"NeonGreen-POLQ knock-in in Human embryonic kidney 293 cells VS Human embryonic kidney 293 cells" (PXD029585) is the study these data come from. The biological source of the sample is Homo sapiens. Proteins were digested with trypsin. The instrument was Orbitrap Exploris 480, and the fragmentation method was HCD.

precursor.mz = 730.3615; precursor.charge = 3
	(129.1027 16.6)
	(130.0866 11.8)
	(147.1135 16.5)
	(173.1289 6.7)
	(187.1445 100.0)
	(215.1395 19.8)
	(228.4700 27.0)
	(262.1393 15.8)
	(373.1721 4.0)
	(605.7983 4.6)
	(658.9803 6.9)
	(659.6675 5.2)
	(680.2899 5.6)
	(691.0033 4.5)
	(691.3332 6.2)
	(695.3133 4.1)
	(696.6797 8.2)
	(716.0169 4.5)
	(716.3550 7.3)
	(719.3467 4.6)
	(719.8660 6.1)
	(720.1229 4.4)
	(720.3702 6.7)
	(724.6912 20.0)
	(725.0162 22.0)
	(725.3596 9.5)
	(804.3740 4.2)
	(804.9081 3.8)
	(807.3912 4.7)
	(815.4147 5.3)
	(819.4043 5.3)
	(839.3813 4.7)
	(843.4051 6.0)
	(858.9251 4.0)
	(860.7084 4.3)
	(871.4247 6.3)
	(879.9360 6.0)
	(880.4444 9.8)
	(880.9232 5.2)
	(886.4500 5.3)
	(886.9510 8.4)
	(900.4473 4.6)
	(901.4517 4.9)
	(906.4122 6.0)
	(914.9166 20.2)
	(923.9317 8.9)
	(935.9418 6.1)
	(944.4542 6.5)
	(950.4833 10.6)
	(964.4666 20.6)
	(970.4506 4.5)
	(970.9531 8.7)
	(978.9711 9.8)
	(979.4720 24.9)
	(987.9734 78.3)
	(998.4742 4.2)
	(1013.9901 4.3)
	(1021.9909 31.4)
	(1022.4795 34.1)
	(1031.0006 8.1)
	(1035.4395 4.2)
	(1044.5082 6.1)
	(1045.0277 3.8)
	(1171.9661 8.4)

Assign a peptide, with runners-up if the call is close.
TLSEETRQHQARAQYQDK
How sure: 0.99

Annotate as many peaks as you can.
ion	m/z
y1-H2O+	129.1027
y1-NH3+	130.0866
y1+	147.1135
a2+	187.1445
b2+	215.1395
y2+	262.1393
y3-NH3+	373.1721
b10++	605.7983
y16+++	658.9803
y17+++	696.6797
prec-NH3+++	724.6912
y13++	815.4147
y14-NH3++	871.4247
y14++	879.9360
y14++ iso1	880.4444
b15++	900.4473
y15-NH3++	935.9418
y15++	944.4542
b16++	964.4666
y16-H2O++	978.9711
y16-NH3++	979.4720
y16++	987.9734
b17++	1021.9909
y17++	1044.5082